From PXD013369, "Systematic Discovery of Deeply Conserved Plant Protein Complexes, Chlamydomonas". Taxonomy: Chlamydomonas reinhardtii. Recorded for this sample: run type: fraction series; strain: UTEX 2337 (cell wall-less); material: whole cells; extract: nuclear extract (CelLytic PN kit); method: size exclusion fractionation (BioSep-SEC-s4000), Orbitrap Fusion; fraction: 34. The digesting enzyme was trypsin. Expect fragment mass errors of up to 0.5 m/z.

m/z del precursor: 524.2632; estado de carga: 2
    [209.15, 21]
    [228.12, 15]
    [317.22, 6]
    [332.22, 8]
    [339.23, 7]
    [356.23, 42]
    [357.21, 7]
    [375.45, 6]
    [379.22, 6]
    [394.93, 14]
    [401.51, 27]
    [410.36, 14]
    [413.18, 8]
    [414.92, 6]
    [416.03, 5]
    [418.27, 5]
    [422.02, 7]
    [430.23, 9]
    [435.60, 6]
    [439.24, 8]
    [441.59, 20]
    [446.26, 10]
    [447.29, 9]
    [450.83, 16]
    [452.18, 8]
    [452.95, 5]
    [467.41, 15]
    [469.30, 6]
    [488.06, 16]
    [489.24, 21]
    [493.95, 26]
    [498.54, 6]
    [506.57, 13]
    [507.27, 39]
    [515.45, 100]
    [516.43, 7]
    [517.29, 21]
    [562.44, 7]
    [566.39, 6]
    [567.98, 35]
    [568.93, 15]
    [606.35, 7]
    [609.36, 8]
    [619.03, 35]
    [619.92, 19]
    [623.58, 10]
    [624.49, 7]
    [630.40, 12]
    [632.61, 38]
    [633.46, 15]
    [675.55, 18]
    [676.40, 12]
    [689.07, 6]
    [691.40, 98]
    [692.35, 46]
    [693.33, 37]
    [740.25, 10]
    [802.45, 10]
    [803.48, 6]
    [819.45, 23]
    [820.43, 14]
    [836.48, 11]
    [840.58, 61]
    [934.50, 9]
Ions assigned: y3 +AAR = 317.22 | y4 +E = 446.26 | y5 +A = 517.29 | y6 +L = 630.40 | y8++ +SC[Carbamidomethyl] = 439.24 | y9 +G = 934.50 | b4 = 418.27 | b8 = 802.45 | y2-H2O = 228.12 | p-H2O++ = 515.45 | b8 M+1 = 803.48
Proposed sequence: IGSC[Carbamidomethyl]LAEAAR
Match confidence: good
Next best: LNQPFDNAK with an M+1 precursor - speculative
Another sequence also explains some of the peaks.
Elemental formula: C42H74N14O15S
Matched intensity: 18%
Bond coverage: 7 of 9
Protein match: Uncharacterized protein (CHLRE_01g019100v5, A0A2K3E609)
Position in protein: 165-174
Protein's organism: Chlamydomonas reinhardtii
Precursor neutral mass: 1046.512 Da